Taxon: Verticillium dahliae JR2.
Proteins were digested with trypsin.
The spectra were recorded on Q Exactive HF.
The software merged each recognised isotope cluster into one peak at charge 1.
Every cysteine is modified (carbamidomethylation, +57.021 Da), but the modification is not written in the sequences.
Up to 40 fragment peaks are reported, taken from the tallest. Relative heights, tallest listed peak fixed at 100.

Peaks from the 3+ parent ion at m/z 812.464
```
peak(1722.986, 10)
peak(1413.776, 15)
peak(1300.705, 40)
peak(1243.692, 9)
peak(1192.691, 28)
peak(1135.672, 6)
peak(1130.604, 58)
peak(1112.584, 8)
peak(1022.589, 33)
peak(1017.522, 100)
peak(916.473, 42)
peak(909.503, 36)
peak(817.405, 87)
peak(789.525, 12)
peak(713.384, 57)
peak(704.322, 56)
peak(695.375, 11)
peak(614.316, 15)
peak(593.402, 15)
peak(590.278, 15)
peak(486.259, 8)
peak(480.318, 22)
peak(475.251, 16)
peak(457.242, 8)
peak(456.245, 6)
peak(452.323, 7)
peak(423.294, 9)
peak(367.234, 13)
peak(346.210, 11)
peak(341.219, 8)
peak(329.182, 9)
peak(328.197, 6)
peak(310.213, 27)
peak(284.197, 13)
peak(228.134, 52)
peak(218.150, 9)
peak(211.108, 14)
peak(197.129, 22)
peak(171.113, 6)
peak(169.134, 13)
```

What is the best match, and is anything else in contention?
VQLDTGVPVILGILTVLNDEQAK, confident

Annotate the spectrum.
218.150 is y2 | 346.210 is y3 | 475.251 is y4 | 590.278 is y5 | 704.322 is y6 | 817.405 is y7 | 916.473 is y8 | 1017.522 is y9 | 1130.604 is y10 | 1243.692 is y11 | 1300.705 is y12 | 1722.986 is y16 | 228.134 is b2 | 341.219 is b3 | 456.245 is b4 | 614.316 is b6 | 713.384 is b7 | 909.503 is b9 | 1022.589 is b10 | 1135.672 is b11 | 1192.691 is b12 | 328.197 is y3-18 | 329.182 is y3-17 | 457.242 is y4-18 | 211.108 is b2-17 | 695.375 is b7-18 | 169.134 is VP-28 internal | 171.113 is LG internal | 197.129 is VP internal | 284.197 is ILG internal | 310.213 is PVI internal | 423.294 is PVIL internal | 480.318 is PVILG internal | 593.402 is PVILGI internal

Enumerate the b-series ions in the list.
b2, b3, b4, b6, b7, b9, b10, b11 and b12.

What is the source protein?
6,7-dimethyl-8-ribityllumazine synthase (BJF96_g2297, A0A2J8DMF5), residues 142 to 164.

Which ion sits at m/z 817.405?
m/z 817.405 corresponds to y7, i.e. the last 7 residues (LNDEQAK), charge 1+.